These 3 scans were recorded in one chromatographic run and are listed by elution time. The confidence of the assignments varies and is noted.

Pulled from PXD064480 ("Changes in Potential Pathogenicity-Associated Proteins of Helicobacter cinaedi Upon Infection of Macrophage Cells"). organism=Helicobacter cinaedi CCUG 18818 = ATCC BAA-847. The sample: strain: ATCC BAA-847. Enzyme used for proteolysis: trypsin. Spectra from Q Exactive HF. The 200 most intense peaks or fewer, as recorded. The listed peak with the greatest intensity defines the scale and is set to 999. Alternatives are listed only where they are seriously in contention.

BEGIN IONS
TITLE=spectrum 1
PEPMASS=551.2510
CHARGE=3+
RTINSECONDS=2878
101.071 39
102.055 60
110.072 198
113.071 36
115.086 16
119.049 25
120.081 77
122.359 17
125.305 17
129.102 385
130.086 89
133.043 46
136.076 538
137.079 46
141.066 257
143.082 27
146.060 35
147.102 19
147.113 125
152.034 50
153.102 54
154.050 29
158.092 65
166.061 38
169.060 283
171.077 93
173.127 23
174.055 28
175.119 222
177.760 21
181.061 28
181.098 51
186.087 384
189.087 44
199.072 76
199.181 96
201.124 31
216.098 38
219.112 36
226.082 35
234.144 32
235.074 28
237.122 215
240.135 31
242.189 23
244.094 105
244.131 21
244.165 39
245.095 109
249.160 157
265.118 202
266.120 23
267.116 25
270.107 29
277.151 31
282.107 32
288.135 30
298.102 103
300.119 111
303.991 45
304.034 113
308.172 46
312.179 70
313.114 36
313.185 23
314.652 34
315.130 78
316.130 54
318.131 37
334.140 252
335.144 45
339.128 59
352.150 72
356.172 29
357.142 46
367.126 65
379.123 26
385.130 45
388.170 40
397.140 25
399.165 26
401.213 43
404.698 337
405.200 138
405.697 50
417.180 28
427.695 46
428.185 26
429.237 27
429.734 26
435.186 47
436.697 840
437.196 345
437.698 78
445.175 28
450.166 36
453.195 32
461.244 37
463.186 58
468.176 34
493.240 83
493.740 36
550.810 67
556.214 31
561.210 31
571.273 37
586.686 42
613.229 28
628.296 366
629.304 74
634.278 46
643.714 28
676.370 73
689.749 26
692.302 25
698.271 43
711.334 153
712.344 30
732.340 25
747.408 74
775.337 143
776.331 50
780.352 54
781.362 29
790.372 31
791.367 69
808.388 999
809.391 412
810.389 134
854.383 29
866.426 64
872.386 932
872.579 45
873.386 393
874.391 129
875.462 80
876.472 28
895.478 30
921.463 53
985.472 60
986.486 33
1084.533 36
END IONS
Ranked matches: no reliable match
Neutral mass: 1650.731 Da

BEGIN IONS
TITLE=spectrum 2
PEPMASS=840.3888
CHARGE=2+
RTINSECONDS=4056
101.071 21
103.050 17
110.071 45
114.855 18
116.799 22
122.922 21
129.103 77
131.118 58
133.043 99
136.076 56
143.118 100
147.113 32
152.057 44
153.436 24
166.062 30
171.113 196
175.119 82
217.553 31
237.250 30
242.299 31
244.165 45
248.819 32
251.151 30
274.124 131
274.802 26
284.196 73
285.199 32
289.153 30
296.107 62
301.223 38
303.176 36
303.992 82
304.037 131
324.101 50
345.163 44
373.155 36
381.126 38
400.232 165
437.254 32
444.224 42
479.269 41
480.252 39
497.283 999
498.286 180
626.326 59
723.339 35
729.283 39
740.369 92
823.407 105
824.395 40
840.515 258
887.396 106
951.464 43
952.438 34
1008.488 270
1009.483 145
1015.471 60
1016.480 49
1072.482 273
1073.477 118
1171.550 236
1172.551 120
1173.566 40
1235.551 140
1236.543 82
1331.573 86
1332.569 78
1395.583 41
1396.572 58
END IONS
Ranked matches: no confident match
Neutral mass: 1678.763 Da

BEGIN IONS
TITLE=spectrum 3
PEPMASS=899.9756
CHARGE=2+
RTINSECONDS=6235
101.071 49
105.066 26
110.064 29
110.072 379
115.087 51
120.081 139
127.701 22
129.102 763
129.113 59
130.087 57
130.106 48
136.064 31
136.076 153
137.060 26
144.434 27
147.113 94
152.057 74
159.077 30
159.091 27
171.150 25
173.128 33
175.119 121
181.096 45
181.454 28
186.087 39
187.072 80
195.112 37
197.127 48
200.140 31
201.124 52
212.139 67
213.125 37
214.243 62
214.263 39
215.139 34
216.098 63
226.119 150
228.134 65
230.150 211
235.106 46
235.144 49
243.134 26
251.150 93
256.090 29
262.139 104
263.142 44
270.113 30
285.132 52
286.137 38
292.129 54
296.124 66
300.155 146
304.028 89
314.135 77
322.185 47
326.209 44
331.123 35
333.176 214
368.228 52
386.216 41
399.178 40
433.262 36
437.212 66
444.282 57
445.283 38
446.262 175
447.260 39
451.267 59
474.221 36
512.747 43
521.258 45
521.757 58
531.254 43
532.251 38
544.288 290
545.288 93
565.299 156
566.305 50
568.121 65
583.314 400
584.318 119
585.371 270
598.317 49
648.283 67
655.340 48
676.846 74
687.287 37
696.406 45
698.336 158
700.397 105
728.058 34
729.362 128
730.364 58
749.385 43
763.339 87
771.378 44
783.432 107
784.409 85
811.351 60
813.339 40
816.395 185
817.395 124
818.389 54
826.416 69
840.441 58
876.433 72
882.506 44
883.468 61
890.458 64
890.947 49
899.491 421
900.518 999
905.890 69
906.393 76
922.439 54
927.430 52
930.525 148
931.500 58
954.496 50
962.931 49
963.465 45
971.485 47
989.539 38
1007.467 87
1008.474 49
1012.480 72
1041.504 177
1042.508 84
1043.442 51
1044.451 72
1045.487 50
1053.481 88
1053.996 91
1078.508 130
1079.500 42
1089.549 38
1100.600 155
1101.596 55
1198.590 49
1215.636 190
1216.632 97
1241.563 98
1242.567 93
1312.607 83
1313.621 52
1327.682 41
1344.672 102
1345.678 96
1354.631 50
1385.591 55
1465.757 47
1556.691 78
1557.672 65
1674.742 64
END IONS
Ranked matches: none found
Neutral mass: 1797.937 Da